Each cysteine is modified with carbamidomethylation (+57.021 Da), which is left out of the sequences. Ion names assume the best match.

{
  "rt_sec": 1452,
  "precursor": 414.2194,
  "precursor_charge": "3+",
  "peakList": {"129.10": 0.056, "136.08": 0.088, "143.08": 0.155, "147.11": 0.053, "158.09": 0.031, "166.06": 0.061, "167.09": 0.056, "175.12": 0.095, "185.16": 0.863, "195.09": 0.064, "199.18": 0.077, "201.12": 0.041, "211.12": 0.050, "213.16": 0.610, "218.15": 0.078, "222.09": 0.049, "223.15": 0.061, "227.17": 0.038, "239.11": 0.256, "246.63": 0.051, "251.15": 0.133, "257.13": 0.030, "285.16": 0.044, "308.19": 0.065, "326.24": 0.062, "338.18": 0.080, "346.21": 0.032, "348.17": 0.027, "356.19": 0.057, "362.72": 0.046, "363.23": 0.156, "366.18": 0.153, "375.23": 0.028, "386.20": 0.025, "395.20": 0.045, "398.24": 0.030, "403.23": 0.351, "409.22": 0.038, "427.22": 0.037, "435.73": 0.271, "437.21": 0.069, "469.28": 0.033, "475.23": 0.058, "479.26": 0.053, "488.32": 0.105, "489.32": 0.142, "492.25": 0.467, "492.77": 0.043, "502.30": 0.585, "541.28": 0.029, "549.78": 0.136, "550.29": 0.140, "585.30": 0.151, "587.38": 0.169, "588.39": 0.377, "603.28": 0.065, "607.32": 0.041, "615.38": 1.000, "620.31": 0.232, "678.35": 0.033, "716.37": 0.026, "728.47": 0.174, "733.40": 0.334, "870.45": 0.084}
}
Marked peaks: 136.08 [imm(Y)], 143.08 [b2], 158.09 [y1-NH3], 175.12 [y1], 246.63 [y4++], 338.18 [y2], 366.18 [DLH internal], 395.20 [y3], 427.22 [y7-NH3++], 435.73 [y7++], 437.21 [ADLH internal], 475.23 [y4-NH3], 479.26 [DLHL internal], 492.25 [y4], 541.28 [y9-NH3++], 549.78 [y9++], 550.29 [y9++ isotope], 585.30 [y10++], 603.28 [y5-NH3], 620.31 [y5], 716.37 [y6-NH3], 733.40 [y6], 870.45 [y7]
Shortlist:
1. AADLHLQPGYR | very high, 99%
Formula: C55H85N17O16
Monoisotopic mass: 1239.6360 Da
Matched intensity: 31%
Backbone bonds with an ion: 9 of 10
Species: Caenorhabditis elegans
Precursor neutral mass: 1239.636 Da
Stretches of unproven order: D3-L4

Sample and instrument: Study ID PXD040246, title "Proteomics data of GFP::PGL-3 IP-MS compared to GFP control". The sample analysed here came from Caenorhabditis elegans. Proteins were proteolysed with trypsin. Precursors were fragmented using HCD; instrument: Orbitrap Exploris 480.